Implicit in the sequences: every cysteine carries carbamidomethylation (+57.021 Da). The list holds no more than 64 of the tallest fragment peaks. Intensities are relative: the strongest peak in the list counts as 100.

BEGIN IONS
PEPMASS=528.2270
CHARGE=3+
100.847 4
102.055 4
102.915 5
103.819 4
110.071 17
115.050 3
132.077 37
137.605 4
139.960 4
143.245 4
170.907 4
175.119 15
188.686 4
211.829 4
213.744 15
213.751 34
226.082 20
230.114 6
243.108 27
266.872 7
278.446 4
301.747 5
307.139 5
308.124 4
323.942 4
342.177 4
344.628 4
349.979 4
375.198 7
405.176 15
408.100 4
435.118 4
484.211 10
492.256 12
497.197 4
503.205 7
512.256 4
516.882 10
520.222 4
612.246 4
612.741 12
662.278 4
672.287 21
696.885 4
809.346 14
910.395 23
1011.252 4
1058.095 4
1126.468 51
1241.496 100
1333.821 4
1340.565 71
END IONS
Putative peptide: NQVDSETHCHAER
Est. probability: 0.99
PTMs: only the fixed ones
Formula: C61H95N23O25S
Calculated mass: 1581.6590 Da
Share of listed intensity explained: 64%
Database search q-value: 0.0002
Source protein: DNA dC->dU-editing enzyme APOBEC-3C (APOBEC3C, Q9NRW3)
Location: 57-69
Taxon: Homo sapiens
Neutral mass: 1581.659 Da
What each peak is: 102.06 immonium E | 110.07 immonium H | 175.12 y(1) | 226.08 b(2)-NH3 | 243.11 b(2) | 342.18 b(3) | 375.20 y(3) | 405.18 y(6)++ | 512.26 y(4) | 520.22 y(8)++ | 612.25 y(10)-H2O++ | 612.74 y(10)-NH3++ | 662.28 y(11)-NH3++ | 672.29 y(5) | 809.35 y(6) | 910.40 y(7) | 1126.47 y(9) | 1241.50 y(10) | 1340.57 y(11)

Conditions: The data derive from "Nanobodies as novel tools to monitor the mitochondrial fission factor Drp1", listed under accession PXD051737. Sample source (organism): Homo sapiens. The sample: strain: U2OS; material: cell lysate pull-down (bound fraction); extract: nanotrap immunoprecipitation. enzyme=trypsin. MS/MS acquired on Q Exactive HF. Fragment m/z values are singly charged equivalents where a charge could be assigned, and as recorded otherwise.